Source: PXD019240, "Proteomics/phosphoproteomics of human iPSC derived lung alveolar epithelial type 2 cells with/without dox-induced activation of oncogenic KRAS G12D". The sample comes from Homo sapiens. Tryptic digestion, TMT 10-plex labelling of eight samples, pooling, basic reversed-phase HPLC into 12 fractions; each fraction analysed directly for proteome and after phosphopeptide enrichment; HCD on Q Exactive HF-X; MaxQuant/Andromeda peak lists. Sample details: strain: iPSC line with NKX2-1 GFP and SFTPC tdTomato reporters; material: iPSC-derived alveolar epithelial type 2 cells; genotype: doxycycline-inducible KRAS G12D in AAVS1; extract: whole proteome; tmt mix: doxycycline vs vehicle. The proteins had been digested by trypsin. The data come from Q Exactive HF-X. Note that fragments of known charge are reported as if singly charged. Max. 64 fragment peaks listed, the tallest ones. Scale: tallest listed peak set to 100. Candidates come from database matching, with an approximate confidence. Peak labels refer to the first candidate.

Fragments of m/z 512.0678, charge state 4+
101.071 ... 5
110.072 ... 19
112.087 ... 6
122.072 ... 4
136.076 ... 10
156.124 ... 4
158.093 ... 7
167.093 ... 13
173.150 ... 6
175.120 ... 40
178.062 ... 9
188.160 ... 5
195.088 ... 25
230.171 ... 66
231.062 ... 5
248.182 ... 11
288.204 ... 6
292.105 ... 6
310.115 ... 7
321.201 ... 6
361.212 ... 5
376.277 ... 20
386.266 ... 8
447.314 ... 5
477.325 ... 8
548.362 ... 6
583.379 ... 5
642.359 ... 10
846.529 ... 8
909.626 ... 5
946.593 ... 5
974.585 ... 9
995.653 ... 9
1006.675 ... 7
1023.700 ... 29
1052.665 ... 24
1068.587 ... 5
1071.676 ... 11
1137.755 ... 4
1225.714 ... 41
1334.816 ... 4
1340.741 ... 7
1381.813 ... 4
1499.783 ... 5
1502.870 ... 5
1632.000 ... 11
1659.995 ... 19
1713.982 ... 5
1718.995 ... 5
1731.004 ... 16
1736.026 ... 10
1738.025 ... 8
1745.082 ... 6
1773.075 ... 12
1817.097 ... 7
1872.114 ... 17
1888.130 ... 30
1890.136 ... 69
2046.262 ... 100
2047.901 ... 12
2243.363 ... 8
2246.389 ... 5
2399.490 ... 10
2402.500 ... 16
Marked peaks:
m/z 230.171: whole tag
m/z 175.120: y1
m/z 1071.676: y7
m/z 974.585: b4
m/z 846.529: b3
m/z 158.093: y1-17
m/z 112.087: immonium R-17
m/z 946.593: a4
m/z 361.212: b1
m/z 101.071: immonium Q
Potential peptides:
  [TMT6plex]-MQK[TMT6plex]QPTK[TMT6plex]ELVR	0.90
PTMs: a TMT 6/10/11-plex tag on the N-terminus, a TMT 6/10/11-plex tag on K3 and a TMT 6/10/11-plex tag on K7
Elemental formula: C82[13C]12H164N21[15N]3O23S
Explained intensity: 19%
Backbone bonds with an ion: 4 of 10
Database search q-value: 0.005
Protein match: Probable ATP-dependent RNA helicase DDX10 (DDX10, Q13206)
Protein positions: 516-526
Taxon: Homo sapiens